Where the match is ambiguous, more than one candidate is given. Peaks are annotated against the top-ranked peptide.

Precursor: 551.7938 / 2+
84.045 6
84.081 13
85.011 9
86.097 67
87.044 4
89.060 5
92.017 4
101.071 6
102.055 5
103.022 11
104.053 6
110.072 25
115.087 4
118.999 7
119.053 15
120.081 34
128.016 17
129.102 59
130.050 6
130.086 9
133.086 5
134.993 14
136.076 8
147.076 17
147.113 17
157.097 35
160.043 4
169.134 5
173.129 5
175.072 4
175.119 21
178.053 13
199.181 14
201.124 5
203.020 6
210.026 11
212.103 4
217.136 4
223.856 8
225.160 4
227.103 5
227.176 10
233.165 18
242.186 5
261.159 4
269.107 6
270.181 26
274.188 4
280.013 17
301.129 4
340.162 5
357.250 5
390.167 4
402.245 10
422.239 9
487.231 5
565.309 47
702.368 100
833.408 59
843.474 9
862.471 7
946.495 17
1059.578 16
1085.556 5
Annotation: 175.119 y1, 274.188 y2, 402.245 y3, 565.309 y4, 702.368 y5, 833.408 y6, 946.495 y7, 157.097 b1, 270.181 b2, 129.102 a1, 242.186 a2, 269.107 int(MH), 301.129 int(HY), 84.045 immonium Q-NH3, 86.097 immonium L/I, 101.071 immonium Q, 104.053 immonium M, 110.072 immonium H, 136.076 immonium Y
Possible identities:
1) (+43.01)-LLMHYQVR: 85%
2) other: 15%
Monoisotopic mass: 1101.5753 Da
Share of listed intensity explained: 56%
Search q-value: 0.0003
Organism: Saccharomyces cerevisiae

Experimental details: Species in the dataset: Chlamydomonas reinhardtii and Saccharomyces cerevisiae. The digesting enzyme was trypsin. Data were collected on Q Exactive HF. The peak lists were processed by MaxQuant, which moves fragments of known charge to their 1+ m/z.